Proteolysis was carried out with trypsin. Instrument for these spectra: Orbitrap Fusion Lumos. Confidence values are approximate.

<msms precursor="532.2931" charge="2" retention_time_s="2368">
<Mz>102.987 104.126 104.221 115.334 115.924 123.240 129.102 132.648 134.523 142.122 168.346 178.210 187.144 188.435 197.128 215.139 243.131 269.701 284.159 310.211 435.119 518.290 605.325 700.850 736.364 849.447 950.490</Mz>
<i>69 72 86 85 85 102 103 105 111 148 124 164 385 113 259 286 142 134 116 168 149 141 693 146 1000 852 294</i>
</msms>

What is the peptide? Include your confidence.
  ITLMSKQDK (firm)

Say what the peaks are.
y1-H2O at 129.102 | a2 at 187.144 | b2-H2O at 197.128 | b2 at 215.139 | b3-H2O at 310.211 | y4 at 518.290 | y5 at 605.325 | y6 at 736.364 | y7 at 849.447 | y8 at 950.490

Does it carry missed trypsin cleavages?
Yes, 1; the enzyme did not cut after K6.

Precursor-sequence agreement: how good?
The m/z should be 532.2944 in theory, so the error is -2.5 ppm.